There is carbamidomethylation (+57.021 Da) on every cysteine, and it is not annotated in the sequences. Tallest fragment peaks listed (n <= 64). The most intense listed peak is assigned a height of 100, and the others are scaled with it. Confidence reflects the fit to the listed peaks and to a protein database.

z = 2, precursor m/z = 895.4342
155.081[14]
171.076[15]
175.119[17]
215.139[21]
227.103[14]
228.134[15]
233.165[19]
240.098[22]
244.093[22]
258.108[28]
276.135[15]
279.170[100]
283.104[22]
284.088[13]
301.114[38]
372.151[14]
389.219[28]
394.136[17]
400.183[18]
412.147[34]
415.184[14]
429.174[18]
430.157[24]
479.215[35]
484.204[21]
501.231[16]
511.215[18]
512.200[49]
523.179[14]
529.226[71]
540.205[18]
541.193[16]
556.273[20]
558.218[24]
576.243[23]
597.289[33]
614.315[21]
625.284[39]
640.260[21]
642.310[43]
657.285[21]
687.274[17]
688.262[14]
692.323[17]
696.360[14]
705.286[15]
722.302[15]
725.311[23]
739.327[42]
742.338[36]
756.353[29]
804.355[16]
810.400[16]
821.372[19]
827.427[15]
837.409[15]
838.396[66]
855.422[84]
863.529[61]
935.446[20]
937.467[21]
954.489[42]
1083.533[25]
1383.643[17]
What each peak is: 279.170 y2 +FI, 935.446 y8, 415.184 b4, 529.226 b5 +N, 642.310 b6 +I, 756.353 b7 +N, 855.422 b8 +V, 954.489 b9 +V, 1083.533 b10 +E, 1383.643 b13 +GNE, 389.219 y3-H2O, 511.215 b5-H2O, 512.200 b5-NH3, 625.284 b6-NH3, 739.327 b7-NH3, 837.409 b8-H2O, 838.396 b8-NH3, 937.467 b9-NH3, 501.231 a5, 614.315 a6, 827.427 a8, 228.134 internal NI, 240.098 internal EQ-H2O, 244.093 internal NE, 258.108 internal EQ, 276.135 internal QF, 283.104 internal EGN-H2O, 301.114 internal EGN, 372.151 internal NEQ, 400.183 internal VEGN, 429.174 internal GNEQ, 430.157 internal EGNE
First choice: LGEDNINVVEGNEQFI
Estimated confidence: near certain
Modified residues: none
Molecular formula: C77H120N20O29
Calculated monoisotopic mass: 1788.8530 Da
Error: +0.5 ppm
Source protein: Serine protease 1 (PRSS1, P00760)
Organism: Bos taurus
Specificity: one end was not made by the enzyme

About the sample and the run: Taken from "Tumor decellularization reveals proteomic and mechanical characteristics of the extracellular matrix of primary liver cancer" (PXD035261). This one is from Homo sapiens. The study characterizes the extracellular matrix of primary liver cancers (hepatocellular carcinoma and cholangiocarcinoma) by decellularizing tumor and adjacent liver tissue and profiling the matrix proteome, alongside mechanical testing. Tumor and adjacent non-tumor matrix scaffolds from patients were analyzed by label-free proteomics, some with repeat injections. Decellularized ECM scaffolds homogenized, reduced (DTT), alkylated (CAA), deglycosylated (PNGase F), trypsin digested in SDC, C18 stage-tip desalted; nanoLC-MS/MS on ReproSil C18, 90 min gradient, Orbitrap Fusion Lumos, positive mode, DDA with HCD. Enzyme: trypsin. Note that the data were acquired on Orbitrap Fusion Lumos with HCD fragmentation.